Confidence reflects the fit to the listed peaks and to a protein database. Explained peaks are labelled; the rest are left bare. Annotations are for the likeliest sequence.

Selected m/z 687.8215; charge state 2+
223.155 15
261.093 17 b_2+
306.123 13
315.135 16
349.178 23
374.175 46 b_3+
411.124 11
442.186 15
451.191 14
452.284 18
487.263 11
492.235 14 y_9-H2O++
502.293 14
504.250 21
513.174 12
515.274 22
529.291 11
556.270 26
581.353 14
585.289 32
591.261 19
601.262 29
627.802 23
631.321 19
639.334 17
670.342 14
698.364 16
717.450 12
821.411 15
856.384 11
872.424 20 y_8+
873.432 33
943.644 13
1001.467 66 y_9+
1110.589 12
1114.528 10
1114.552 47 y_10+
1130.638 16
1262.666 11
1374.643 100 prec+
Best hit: MELESALHDSSR
Assignment confidence: 0.90
Modifications: none
Monoisotopic mass: 1373.6245 Da
Error: +2.8 ppm
Intensity explained: 36%
Species: Mus musculus
Precursor neutral mass: 1373.628 Da
Order not fixed by the main ion series: M1-E2, S5-R12

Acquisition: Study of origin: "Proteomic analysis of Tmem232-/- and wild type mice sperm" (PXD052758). organism=Mus musculus. Sample conditions: material: sperm from caudal epididymis; time: 8 weeks old; multiplexed genotypes: Tmem232 knockout and wild type. Proteins were proteolysed with trypsin. The instrument in this experiment was timsTOF Pro. Multiply charged fragments may be listed at their singly charged m/z, since the data were charge-deconvoluted.